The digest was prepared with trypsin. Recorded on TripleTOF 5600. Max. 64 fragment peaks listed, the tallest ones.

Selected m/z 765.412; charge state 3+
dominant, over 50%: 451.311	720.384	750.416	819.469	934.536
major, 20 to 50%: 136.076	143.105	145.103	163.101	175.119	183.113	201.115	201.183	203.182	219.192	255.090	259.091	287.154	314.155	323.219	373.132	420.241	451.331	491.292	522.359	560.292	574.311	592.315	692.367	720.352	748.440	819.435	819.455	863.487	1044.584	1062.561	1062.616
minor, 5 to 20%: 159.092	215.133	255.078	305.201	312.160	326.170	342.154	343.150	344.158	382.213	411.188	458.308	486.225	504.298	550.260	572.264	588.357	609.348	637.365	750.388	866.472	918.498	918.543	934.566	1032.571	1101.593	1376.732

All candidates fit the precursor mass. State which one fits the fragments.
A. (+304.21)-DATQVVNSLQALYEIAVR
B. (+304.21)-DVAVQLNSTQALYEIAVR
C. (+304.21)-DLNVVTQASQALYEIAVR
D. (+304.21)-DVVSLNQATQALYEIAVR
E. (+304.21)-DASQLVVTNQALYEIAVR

The peptide is (+304.21)-DATQVVNSLQALYEIAVR (A). How many b and y ions does each candidate match? 11 for A, 7 for B, 6 for C, 6 for D and 8 for E.

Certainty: confident, 99%
Labelled peaks: b4 720.384 | y8 934.536 | y6 750.416 | Imm-Y 136.076 | b1 420.241 | y7 863.487 | y1 175.119 | b3 592.315 | y9-H2O 1044.584 | b3-H2O 574.311 | b5 819.455 | y4 458.308 | y12 1376.732 | b7 1032.571 | b8-H2O 1101.593